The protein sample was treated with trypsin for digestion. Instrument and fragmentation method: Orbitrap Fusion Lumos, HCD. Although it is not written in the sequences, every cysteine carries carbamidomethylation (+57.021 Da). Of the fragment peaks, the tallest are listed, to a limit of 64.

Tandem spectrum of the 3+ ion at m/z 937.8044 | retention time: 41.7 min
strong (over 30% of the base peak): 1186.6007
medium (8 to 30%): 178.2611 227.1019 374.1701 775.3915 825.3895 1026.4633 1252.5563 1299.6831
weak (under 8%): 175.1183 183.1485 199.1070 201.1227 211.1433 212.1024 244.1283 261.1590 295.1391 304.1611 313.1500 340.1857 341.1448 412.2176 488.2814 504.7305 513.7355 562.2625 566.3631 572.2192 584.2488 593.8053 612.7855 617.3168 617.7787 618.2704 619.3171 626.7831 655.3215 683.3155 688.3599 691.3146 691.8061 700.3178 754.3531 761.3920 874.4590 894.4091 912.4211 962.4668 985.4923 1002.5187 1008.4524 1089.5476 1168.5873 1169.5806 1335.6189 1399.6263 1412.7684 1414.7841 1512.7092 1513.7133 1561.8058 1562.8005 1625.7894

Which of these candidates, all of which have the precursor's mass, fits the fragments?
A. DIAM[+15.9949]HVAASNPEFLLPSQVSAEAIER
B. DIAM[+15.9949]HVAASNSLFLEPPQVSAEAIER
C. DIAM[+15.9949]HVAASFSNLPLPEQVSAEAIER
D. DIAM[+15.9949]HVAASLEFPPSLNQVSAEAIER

The answer is DIAM[+15.9949]HVAASNPEFLLPSQVSAEAIER, option A. In terms of matched b and y ions, the counts are 27 for A, 15 for B, 13 for C and 13 for D.

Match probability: 0.99
Annotation: 1186.6007 [y11]; 1026.4633 [b10]; 227.1019 [internal PE]; 775.3915 [y7]; 1252.5563 [b12]; 1299.6831 [y12]; 374.1701 [internal PEF]; 825.3895 [b8]; 874.4590 [y8]; 1008.4524 [b10-H2O]; 626.7831 [b12(2+)]; 754.3531 [b7]; 1089.5476 [y10]; 683.3155 [b6]; 593.8053 [y11(2+)]; 488.2814 [y4]; 199.1070 [internal PE-CO]; 313.1500 [internal PSQ]; 562.2625 [b11(2+)]; 912.4211 [b9]; 700.3178 [b13(2+)]; 513.7355 [b10(2+)]; 1169.5806 [y11-NH3]; 688.3599 [y6]; 1399.6263 [b13]; 1168.5873 [y11-H2O]; 617.3168 [y5]; 618.2704 [b12-NH3(2+)]; 175.1183 [y1]; 295.1391 [internal PSQ-H2O]; 1412.7684 [y13]; 894.4091 [b9-H2O]; 412.2176 [internal PSQV]; 1513.7133 [b14 isotope]; 1512.7092 [b14]; 962.4668 [b10-CH4SO]; 619.3171 [b6-CH4SO]; 504.7305 [b10-H2O(2+)]; 1002.5187 [y9]; 201.1227 [a2]; 1625.7894 [b15]; 211.1433 [internal LP]; 584.2488 [b5]; 691.8061 [b13-NH3(2+)]; 304.1611 [y2]; 183.1485 [internal LP-CO]; 261.1590 [internal FL]; 985.4923 [y9-NH3]; 212.1024 [internal NP]; 341.1448 [internal NPE]; 1335.6189 [b13-CH4SO]; 617.7787 [b12-H2O(2+)]; 691.3146 [b13-H2O(2+)]; 655.3215 [a6]; 761.3920 [b8-CH4SO]